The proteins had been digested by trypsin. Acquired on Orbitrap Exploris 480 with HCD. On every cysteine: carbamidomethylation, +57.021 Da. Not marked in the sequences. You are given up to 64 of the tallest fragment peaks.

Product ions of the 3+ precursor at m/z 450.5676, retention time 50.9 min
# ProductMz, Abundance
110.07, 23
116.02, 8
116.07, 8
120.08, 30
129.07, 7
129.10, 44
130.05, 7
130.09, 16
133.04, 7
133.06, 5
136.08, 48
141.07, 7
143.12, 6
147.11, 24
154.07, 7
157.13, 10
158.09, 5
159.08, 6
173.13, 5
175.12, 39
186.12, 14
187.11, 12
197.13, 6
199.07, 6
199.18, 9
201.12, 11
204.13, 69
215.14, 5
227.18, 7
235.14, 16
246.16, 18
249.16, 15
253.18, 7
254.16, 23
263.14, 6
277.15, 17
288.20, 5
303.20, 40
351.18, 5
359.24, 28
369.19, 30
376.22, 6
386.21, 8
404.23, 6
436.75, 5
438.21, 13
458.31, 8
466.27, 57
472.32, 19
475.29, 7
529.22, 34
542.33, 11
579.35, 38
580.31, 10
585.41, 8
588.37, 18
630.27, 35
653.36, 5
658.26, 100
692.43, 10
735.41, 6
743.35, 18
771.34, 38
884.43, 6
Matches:
1. RPDCELIYVGK [firm]
Mods: only the fixed ones; Formula: C59H96N16O18S; Calculated monoisotopic mass: 1348.6809 Da; Precursor error: +0.0 ppm; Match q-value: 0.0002; Measured neutral mass: 1348.681 Da; Stretches of unproven order: R1-P2
Explained peaks: 658.26 -> b5, 204.13 -> y2, 466.27 -> y4, 136.08 -> immonium Y, 129.10 -> y1-H2O, 303.20 -> y3, 579.35 -> y5, 771.34 -> b6, 630.27 -> a5, 529.22 -> b4, 369.19 -> b3, 147.11 -> y1, 254.16 -> b2, 743.35 -> a6, 277.15 -> IY internal, 235.14 -> YV-CO internal, 130.09 -> y1-NH3, 249.16 -> IY-CO internal, 186.12 -> y2-H2O, 187.11 -> y2-NH3, 692.43 -> y6, 199.18 -> LI-CO internal, 133.04 -> immonium C(cam), 227.18 -> LI internal, 376.22 -> IYV internal, 884.43 -> b7, 263.14 -> YV internal, 351.18 -> b3-H2O